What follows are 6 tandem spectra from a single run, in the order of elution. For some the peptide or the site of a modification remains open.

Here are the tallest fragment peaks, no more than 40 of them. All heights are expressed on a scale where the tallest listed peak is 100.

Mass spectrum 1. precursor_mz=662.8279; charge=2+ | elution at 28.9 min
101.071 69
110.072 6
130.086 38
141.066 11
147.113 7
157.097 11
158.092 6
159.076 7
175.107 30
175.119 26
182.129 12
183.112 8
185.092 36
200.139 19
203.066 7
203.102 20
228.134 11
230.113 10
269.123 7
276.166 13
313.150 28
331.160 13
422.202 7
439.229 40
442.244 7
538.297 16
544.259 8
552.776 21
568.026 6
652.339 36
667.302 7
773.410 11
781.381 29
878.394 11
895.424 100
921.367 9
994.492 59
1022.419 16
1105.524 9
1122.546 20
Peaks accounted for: imm Q = 101.071, y_1-NH3 = 158.092, a_2 = 175.107, y_1 = 175.119, b_2-H2O = 185.092, internal-QV-CO = 200.139, b_2 = 203.102, internal-QV = 228.134, internal-TQ = 230.113, y_2 = 276.166, b_3-H2O = 313.150, b_3 = 331.160, y_3-NH3 = 422.202, y_3 = 439.229, y_4 = 538.297, y_9-H2O(2+) = 552.776, y_5 = 652.339, y_6 = 781.381, y_7-NH3 = 878.394, y_7 = 895.424, y_8 = 994.492, y_9-NH3 = 1105.524, y_9 = 1122.546
Candidates, best first:
* TTQVNENVYTR (confidence 99%)
Source protein: Soluble scavenger receptor cysteine-rich domain-containing protein SSC5D (LOC115573554, A0A671VY82); Measured neutral mass: 1323.641 Da

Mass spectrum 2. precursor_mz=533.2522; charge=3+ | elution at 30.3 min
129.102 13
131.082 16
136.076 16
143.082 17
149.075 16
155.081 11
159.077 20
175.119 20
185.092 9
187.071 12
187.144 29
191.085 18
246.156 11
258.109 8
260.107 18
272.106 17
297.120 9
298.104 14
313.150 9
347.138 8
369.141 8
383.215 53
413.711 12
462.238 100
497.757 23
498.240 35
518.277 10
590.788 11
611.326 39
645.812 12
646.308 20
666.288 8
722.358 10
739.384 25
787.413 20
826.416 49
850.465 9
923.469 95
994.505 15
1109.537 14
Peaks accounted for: y_1-H2O = 129.102, imm Y = 136.076, b_5(2+) = 347.138, b_10(2+) = 646.308
Candidates, best first:
* [+42.0106]-GRC[+57.0215]NYTMRPLC[+57.0215]K (confidence 60%)
Measured neutral mass: 1596.735 Da

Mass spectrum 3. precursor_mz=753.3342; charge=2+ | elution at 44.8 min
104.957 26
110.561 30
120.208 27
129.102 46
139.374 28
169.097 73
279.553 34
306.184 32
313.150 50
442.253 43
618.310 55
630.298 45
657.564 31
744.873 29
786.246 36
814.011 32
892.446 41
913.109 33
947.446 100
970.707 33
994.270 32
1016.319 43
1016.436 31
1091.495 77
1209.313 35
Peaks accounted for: y_1-H2O = 129.102, internal-PAGS = 313.150, y_6 = 618.310, y_13(2+) = 630.298, y_9 = 947.446, y_11 = 1091.495
Candidates, best first:
* DMPAGSPMTPTSEGK (confidence 90%)
Source protein: Adenosylhomocysteinase like 2 (AHCYL2, A0A671W028); Measured neutral mass: 1504.654 Da

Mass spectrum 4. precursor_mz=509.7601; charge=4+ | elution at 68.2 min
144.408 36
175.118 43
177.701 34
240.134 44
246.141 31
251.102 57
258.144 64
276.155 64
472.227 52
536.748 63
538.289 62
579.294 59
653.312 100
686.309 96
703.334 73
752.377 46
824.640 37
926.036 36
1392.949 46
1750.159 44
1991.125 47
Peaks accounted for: y_2-H2O = 258.144, y_2 = 276.155, b_8(2+) = 472.227, b_9(2+) = 536.748, y_4 = 538.289, y_5 = 653.312, b_6 = 686.309, y_6 = 752.377
Candidates, best first:
* LRGEDDKEELVVDYVEK (confidence 90%)
Source protein: Aldehyde dehydrogenase 1 family member L1 (ALDH1L1, A0A671UEE5); Measured neutral mass: 2035.011 Da

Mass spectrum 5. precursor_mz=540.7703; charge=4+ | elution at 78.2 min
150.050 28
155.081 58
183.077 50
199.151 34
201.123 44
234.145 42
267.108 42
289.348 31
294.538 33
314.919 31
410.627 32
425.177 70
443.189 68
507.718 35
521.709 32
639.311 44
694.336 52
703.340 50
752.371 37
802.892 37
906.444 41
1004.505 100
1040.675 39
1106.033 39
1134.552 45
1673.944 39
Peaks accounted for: b_2-NH3 = 183.077, y_2 = 234.145, b_4-H2O = 425.177, b_4 = 443.189, b_6-H2O = 639.311, y_11-NH3(2+) = 694.336, y_12(2+) = 752.371, y_13(2+) = 802.892
Candidates, best first:
* QAENLTVEYDRLLDEHSK (confidence 60%)
Measured neutral mass: 2159.052 Da

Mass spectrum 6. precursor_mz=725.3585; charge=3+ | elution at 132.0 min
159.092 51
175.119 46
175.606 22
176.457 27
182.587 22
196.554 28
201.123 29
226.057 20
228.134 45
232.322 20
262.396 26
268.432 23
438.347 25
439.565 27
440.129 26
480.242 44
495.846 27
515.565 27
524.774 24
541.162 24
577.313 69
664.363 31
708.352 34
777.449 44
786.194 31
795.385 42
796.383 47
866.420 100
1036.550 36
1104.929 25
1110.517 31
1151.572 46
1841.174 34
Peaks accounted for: y_1 = 175.119, y_5 = 577.313, y_6 = 708.352, y_7 = 795.385, y_8 = 866.420, b_10 = 1110.517
Candidates, best first:
* YGVQVTDSPYVVASMGIMTR (confidence 90%)
Source protein: phosphoenolpyruvate carboxykinase (GTP) (LOC115570473, A0A671VR66); Measured neutral mass: 2173.054 Da

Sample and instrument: Source organism: Sparus aurata. Liver proteins extracted in urea/thiourea/CHAPS, cleaned up, SP3 digestion with Trypsin/LysC; 500 ng peptides on nanoLC (50 cm C18 EASY-Spray) coupled to Q Exactive, positive-mode DDA top-10 HCD, label-free. Experimental condition: material: liver; trial: overcrowding; time: 54 days. enzyme=trypsin. Spectra from Q Exactive.